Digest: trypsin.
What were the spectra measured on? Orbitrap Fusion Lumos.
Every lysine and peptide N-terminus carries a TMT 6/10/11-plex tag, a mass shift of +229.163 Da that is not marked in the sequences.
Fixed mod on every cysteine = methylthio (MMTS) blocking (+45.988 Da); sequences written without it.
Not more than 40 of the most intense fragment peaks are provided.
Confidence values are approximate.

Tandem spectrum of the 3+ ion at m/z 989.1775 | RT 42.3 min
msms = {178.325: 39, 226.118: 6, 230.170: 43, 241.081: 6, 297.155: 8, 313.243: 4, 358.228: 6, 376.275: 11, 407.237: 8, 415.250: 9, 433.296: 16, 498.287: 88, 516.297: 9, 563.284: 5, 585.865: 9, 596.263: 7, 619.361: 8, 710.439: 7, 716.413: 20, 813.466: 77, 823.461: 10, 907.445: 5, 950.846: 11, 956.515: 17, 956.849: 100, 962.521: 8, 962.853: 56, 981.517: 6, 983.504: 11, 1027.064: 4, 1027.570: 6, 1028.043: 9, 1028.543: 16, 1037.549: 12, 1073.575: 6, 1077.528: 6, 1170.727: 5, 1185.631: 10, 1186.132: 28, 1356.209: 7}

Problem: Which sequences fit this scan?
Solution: GAGT(ph)PQALAEDSASTEKPPGEGK, 98%

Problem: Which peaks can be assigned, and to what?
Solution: 226.118 = internal-PQ, 230.170 = cleaved tag, 297.155 = internal-PQA, 358.228 = b2, 376.275 = y1, 407.237 = y6^2, 415.250 = b3, 433.296 = y2, 498.287 = b4-H3PO4, 585.865 = y7^2, 596.263 = b4, 619.361 = y4, 716.413 = y5, 813.466 = y6, 823.461 = y12^2, 956.515 = parent-H3PO4^3, 983.504 = parent-NH3^3, 1028.043 = b17-H3PO4^2, 1028.543 = y16-H2O^2, 1037.549 = y16^2, 1170.727 = y7, 1185.631 = y19^2, 1186.132 = y19^2 13C

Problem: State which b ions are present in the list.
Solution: b2, b3 and b4.